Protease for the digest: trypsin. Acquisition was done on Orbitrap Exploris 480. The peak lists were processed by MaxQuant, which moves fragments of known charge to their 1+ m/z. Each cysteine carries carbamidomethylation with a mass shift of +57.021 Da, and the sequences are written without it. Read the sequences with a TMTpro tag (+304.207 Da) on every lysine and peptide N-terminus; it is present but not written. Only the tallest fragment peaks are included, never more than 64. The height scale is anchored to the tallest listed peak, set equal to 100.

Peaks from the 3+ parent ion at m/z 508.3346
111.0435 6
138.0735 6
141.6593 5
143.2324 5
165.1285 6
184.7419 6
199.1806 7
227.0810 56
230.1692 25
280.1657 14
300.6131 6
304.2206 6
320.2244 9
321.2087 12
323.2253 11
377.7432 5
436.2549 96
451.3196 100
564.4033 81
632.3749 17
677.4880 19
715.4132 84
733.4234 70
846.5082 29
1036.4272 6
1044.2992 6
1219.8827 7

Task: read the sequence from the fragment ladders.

The precursor at m/z 508.3346, charge 3+, has a neutral mass of 1521.982 Da.

Beginning at water plus a proton (19.018), read the y ions from the C-terminus:
y1 451.3196: +432.3018 = K(+304.21)
y2 564.4033: +113.0837 = L/I
y3 677.4880: +113.0847 = L/I
Whole peptide (MH+) minus the last y ion: 845.50 = an unread stretch

b fragments, read from the N-terminus, starting with one proton (1.007):
b1 436.2549: +435.2476 = M with the terminal +304.21
b3 632.3749: +196.1200 = a gap consistent with P + V
b4 733.4234: +101.0485 = T
b5 846.5082: +113.0848 = L/I
What remains between the final b ion and the whole peptide (MH+, less water)? 658.47 = an unread stretch

These singly charged ions give only part of the sequence: M(196.1200 Da)TLLLK. Leu and Ile weigh the same, so both are written L.

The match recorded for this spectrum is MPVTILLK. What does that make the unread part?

- PV: calculated 196.121, observed 196.1200
Calculated mass 1521.981 Da; observed 1521.982 Da.

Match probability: 99%
Fragment assignments:
451.3196,y1
436.2549,b1
715.4132,b4-H2O
564.4033,y2
733.4234,b4
846.5082,b5
677.4880,y3
632.3749,b3